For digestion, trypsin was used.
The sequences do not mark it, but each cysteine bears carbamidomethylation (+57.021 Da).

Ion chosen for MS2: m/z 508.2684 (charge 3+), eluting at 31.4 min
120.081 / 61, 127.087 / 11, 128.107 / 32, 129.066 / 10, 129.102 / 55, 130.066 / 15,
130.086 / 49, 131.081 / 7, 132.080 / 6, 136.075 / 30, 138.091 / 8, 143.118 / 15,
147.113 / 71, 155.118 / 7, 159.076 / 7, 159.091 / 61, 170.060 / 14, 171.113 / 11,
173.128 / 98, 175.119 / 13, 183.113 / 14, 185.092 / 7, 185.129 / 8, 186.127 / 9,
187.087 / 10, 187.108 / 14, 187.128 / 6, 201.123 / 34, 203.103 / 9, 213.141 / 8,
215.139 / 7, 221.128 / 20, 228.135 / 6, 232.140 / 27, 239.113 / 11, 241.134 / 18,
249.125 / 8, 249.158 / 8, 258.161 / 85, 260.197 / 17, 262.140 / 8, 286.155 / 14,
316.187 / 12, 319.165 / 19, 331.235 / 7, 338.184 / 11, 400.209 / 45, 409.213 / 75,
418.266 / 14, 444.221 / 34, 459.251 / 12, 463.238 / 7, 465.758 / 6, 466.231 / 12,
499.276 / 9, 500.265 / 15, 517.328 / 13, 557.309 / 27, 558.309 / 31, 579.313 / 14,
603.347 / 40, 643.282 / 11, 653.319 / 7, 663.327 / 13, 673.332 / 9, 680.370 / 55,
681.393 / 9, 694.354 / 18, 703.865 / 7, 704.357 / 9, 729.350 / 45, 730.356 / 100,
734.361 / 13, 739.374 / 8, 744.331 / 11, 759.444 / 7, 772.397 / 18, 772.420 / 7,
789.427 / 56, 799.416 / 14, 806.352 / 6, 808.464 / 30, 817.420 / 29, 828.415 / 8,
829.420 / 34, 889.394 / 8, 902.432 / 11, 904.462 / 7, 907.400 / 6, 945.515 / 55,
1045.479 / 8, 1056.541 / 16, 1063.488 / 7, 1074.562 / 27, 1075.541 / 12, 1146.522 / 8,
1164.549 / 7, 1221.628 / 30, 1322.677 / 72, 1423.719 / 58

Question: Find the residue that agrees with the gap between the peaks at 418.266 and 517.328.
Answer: Gap of 99.062 observed, consistent with residue mass 99.068 for valine (V).

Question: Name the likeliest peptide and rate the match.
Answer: VTTFEHQYVSAIK (very high, 99%)

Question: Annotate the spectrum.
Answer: 147.113 y1, 260.197 y2, 331.235 y3, 418.266 y4, 517.328 y5, 808.464 y7, 945.515 y8, 1074.562 y9, 1221.628 y10, 1322.677 y11, 1423.719 y12, 201.123 b2, 129.102 y1-H2O, 130.086 y1-NH3, 1056.541 y9-H2O, 653.319 y11-NH3^2, 183.113 b2-H2O, 173.128 a2, 120.081 immonium F, 136.075 immonium Y

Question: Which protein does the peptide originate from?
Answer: Guanine nucleotide-binding protein subunit alpha-11 (GNA11, P29992), residues 121 to 133.

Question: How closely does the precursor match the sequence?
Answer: The error is +0.4 ppm, given a calculated m/z of 508.2682.